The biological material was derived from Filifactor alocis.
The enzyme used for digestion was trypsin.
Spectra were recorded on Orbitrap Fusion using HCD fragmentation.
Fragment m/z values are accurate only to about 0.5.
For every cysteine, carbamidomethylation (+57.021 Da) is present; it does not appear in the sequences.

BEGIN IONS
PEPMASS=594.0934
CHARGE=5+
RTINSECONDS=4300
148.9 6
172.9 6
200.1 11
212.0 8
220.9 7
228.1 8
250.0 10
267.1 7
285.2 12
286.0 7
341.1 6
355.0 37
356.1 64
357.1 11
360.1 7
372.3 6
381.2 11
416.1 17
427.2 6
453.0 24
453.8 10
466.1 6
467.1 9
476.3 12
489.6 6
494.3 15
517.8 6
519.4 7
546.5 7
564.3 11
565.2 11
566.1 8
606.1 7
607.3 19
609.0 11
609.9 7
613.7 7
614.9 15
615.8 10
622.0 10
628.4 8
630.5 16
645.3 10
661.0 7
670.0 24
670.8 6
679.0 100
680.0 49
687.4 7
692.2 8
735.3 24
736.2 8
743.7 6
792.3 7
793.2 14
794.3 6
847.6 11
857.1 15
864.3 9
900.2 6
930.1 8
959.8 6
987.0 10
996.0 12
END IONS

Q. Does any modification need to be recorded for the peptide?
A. No modifications to list.

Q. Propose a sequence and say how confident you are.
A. EHNLLQELNYENIPNQSHLDDRFK, almost certain, 99%

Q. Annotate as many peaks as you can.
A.
mz,ion
267.1,b2
381.2,b3
476.3,b4-H2O
494.3,b4
607.3,b5
630.5,y10²⁺
679.0,y11²⁺
735.3,b6 or y12²⁺
792.3,y13²⁺
793.2,y6
794.3,y6 13C
857.1,y14²⁺
864.3,b7

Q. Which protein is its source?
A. ABC transporter, solute-binding protein (HMPREF0389_00717, D6GPU4), residues 100 to 123.

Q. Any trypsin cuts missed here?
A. 1, on the C-terminal side of R22.

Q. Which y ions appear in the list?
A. y6, y10, y11, y13 and y14.